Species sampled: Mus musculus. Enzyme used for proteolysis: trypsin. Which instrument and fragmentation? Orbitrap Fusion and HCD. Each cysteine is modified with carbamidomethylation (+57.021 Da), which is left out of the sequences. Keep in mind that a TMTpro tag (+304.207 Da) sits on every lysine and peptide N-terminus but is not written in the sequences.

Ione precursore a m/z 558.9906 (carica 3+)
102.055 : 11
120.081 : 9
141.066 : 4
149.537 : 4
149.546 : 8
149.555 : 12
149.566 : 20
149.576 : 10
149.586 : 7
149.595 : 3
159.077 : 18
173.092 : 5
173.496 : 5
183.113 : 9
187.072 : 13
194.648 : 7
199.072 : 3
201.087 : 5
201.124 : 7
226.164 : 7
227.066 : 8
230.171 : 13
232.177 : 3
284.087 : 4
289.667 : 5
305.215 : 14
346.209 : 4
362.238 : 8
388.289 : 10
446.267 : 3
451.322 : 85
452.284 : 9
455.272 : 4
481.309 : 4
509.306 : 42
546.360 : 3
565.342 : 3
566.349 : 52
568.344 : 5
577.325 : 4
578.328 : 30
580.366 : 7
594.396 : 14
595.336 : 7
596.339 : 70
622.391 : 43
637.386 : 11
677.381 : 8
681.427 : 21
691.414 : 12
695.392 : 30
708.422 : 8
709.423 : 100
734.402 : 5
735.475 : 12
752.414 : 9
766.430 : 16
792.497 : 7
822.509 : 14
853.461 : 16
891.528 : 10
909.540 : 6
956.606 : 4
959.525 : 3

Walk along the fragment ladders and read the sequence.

The precursor at m/z 558.9906 with charge 3+ has a neutral mass of 1673.950 Da.

The y series is read from the C-terminus and starts from water plus a proton (19.018):
y1 451.322: +432.304 = K(+304.21)
y2 566.349: +115.027 = D
y3 695.392: +129.043 = E
y4 766.430: +71.038 = A
y5 853.461: +87.031 = S
Last y ion to whole peptide (MH+): 821.50 = a gap, left open

Take a proton (1.007) as the start and read the b series from the N-terminus:
b1 362.238: +361.231 = G with the terminal +304.21
b2 509.306: +147.068 = F
b3 596.339: +87.033 = S
b4 709.423: +113.084 = L/I
b5 822.509: +113.086 = L/I
b6 909.540: +87.031 = S

Match = GFSLLSAEDK, mass (calc.) = 1673.949 Da. Caveat: nothing in these steps tells L from I.

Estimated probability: 99%
Labelled peaks: b4 = 709.423, y1 = 451.322, b3 = 596.339, y2 = 566.349, b2 = 509.306, b3-H2O = 578.328, y3 = 695.392, a4 = 681.427, internal SA = 159.077, y4 = 766.430, y5 = 853.461, intact tag = 305.215, b5 = 822.509, b4-H2O = 691.414, imm(E) = 102.055, b6-H2O = 891.528, internal SL-H2O = 183.113, imm(F) = 120.081, b1 = 362.238, y3-H2O = 677.381, internal SL = 201.124, y1++ = 226.164, b6 = 909.540, internal AE = 201.087, internal AE-CO = 173.092, a3 = 568.344, a2 = 481.309, internal SA-H2O = 141.066